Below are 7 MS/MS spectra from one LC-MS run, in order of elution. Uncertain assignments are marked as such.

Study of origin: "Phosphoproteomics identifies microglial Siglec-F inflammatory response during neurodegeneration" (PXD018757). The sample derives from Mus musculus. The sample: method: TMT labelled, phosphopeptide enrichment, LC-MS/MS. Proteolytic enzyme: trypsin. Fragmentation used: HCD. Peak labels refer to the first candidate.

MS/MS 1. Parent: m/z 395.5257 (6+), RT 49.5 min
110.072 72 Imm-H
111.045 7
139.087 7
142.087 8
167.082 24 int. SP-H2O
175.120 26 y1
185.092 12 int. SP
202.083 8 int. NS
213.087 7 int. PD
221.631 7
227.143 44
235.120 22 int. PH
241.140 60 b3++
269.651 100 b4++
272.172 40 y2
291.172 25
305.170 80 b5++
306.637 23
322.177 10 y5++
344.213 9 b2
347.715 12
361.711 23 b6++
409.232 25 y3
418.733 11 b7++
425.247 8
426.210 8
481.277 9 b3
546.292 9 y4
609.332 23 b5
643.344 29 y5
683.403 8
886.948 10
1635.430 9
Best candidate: (+229.16)-GGHGAINSPSAPDAS(+79.97)PPHHPR
Confidence in the match: 45%
Other candidates: (+229.16)-GGHGAINS(+79.97)PSAPDASPPHHPR (prob. 40%); (+229.16)-GGHGAINSPS(+79.97)APDASPPHHPR (prob. 10%)
These differ only in where the modification sits.

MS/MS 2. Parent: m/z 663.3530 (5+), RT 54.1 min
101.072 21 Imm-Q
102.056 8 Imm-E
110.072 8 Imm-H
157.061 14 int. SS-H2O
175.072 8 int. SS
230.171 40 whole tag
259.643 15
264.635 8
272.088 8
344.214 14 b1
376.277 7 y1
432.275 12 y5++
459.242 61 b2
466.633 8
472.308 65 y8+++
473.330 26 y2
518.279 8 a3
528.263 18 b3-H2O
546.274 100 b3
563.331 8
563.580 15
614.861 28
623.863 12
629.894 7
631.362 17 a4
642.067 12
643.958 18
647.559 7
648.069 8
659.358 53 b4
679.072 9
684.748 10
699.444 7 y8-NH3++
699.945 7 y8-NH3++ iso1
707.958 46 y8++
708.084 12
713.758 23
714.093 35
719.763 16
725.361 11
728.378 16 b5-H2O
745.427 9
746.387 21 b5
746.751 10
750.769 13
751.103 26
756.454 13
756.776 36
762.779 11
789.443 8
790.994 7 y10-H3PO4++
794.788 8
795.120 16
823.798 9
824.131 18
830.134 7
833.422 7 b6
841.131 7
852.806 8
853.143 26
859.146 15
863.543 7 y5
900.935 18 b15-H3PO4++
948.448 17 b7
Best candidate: (+229.16)-NDSLSSDQSESVRPS(+79.97)PPK(+229.16)PHRPK(+229.16)
Confidence in the match: 95%
Other candidates: none found
Theoretical neutral mass: 3311.7232 Da
Precursor error: +1.6 ppm

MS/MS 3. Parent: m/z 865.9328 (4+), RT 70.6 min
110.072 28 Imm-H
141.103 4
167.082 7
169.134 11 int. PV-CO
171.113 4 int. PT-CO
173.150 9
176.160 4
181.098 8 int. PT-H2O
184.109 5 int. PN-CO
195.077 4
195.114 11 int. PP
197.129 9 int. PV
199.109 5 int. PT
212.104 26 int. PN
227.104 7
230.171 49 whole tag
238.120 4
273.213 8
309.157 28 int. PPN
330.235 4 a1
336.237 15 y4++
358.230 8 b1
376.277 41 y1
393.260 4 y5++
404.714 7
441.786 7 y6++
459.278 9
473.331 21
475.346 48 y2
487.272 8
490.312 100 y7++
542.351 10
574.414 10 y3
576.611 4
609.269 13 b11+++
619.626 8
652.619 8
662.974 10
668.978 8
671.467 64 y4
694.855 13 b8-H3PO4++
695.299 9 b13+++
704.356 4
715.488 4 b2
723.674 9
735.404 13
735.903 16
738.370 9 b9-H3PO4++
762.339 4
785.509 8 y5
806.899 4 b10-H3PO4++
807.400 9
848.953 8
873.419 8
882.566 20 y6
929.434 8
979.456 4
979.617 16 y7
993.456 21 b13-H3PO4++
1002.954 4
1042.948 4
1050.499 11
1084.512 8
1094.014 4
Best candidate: (+229.16)-QK(+229.16)S(+79.97)NSQC(+57.02)DSHDEEISPTPPNPVVK(+229.16)
Confidence in the match: 50%
Other candidates: (+229.16)-QK(+229.16)SNS(+79.97)QC(+57.02)DSHDEEISPTPPNPVVK(+229.16) (prob. 45%)
These differ only in where the modification sits.

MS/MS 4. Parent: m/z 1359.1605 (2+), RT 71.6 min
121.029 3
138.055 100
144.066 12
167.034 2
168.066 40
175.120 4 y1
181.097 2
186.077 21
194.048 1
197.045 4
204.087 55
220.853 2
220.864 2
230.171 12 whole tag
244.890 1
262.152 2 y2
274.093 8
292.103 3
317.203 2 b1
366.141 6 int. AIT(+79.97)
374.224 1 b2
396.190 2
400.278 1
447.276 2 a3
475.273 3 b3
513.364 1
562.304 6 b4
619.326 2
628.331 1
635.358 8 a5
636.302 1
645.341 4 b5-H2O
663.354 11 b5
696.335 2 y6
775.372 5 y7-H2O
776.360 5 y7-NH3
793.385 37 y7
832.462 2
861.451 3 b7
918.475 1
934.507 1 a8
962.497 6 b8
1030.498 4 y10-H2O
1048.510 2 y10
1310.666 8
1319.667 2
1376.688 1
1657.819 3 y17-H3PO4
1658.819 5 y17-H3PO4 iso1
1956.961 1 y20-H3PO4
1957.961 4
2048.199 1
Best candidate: (+229.16)-SGTSTPTTPGSTAIT(+79.97)PGTPPSYSSR
Confidence in the match: 60%
Other candidates: (+229.16)-SGTSTPTTPGS(+79.97)TAITPGTPPSYSSR (prob. 15%); (+229.16)-SGTSTPTTPGST(+79.97)AITPGTPPSYSSR (prob. 10%); (+229.16)-SGTSTPTTPGSTAITPGT(+79.97)PPSYSSR (prob. 5%)
These differ only in where the modification sits.

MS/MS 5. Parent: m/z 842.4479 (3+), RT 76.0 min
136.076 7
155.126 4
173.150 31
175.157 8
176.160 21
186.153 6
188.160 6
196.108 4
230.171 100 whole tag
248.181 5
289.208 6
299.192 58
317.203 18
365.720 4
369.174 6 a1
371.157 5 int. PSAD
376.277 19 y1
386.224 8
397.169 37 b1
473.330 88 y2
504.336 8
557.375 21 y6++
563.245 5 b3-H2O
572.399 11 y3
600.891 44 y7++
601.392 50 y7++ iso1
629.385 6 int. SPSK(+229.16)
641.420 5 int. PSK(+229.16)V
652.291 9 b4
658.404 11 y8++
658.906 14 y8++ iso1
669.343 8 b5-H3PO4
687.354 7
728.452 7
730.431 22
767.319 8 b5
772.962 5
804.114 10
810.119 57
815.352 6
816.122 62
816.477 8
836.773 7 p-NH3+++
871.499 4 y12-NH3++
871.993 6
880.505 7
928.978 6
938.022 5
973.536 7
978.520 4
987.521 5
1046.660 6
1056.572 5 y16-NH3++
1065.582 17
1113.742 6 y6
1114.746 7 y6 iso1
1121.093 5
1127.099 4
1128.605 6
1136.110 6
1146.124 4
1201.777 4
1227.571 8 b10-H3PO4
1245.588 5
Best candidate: (+229.16)-S(+79.97)PSADQSLDDSPSK(+229.16)VPK(+229.16)
Confidence in the match: 95%
Other candidates: none found
Theoretical neutral mass: 2524.3030 Da
Precursor error: +7.4 ppm

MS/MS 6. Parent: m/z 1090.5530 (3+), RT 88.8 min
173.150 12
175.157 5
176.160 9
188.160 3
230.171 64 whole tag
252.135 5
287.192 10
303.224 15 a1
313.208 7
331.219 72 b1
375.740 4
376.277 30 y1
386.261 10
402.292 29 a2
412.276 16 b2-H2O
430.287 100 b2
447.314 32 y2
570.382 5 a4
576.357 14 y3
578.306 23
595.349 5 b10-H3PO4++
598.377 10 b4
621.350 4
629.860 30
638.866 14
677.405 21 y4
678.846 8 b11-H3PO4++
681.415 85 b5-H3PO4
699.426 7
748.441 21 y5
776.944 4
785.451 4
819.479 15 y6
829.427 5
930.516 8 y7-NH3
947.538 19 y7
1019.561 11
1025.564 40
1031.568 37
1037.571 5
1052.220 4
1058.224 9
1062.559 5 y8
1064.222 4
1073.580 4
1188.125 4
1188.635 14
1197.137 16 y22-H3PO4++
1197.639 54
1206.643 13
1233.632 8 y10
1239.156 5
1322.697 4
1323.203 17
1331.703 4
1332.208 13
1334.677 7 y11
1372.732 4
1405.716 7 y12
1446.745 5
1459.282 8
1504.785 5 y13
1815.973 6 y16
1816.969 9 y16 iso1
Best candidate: (+229.16)-TVPAT(+79.97)PPRTGS(+79.97)PLTVATGNDQAATEAK(+229.16)
Confidence in the match: 70%
Other candidates: (+229.16)-TVPATPPRT(+79.97)GS(+79.97)PLTVATGNDQAATEAK(+229.16) (prob. 20%)
These differ only in where the modification sits.

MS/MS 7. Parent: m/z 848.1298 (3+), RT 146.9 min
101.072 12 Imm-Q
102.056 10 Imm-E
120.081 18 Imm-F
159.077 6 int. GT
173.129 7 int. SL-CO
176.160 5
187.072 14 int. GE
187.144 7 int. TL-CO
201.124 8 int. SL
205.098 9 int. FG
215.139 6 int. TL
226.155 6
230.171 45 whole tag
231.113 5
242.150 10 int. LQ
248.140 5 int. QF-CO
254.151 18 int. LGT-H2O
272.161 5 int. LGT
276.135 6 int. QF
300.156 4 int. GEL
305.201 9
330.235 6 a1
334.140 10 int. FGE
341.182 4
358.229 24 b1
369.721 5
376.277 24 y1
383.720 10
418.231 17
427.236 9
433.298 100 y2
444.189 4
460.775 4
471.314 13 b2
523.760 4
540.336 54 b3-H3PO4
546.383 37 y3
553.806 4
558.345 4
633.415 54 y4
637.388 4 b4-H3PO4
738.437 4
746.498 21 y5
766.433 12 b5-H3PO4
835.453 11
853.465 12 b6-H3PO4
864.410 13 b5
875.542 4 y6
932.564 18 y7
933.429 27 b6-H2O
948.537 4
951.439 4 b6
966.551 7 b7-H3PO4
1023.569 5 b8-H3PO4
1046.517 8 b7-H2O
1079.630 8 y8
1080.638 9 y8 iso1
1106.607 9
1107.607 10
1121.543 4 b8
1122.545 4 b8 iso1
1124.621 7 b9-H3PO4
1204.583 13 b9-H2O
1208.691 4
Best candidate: (+229.16)-QLS(+79.97)PESLGTLQFGELSLGK(+229.16)
Confidence in the match: 99%
Other candidates: none found
Theoretical neutral mass: 2541.3497 Da
Precursor error: +7.0 ppm